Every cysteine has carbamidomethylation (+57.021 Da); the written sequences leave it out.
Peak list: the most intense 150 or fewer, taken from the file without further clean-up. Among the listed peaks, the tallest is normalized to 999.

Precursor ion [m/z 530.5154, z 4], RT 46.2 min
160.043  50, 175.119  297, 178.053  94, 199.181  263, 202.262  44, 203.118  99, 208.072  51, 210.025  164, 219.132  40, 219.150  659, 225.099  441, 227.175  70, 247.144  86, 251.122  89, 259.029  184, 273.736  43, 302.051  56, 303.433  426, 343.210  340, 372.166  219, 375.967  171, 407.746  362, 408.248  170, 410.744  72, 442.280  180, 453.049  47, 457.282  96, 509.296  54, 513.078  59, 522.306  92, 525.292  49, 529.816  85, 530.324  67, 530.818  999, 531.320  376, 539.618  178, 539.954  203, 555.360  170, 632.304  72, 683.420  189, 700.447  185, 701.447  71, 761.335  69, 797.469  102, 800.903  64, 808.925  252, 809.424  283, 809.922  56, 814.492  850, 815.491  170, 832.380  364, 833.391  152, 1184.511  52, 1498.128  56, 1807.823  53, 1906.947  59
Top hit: SHFMPYERNHHQLVPAR
Estimated probability: 99%
Modified residues: none; Molecular formula: C94H139N31O24S; Monoisotopic mass: 2118.0330 Da; Error: -0.2 ppm; Explained intensity: 28%; Backbone bonds with an ion: 9 of 16; Organism: Drosophila virilis; Neutral mass: 2118.032 Da
Peak identities: 225.099 b2+, 343.210 y3+, 175.119 y1+, 809.424 y13++ M+1, 808.925 y13++, 372.166 b3+, 539.954 y13+++ M+1, 683.420 y6+, 442.280 y4+, 539.618 y13+++, 555.360 y5+, 410.744 y7++, 809.922 y13++ M+2

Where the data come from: The analysed material came from Drosophila virilis. Conditions of this sample: treatment: FLAG-only control pull-down; extract: anti-FLAG affinity purification, on-bead tryptic digest. Enzyme: trypsin. These are HCD spectra acquired on Q Exactive HF.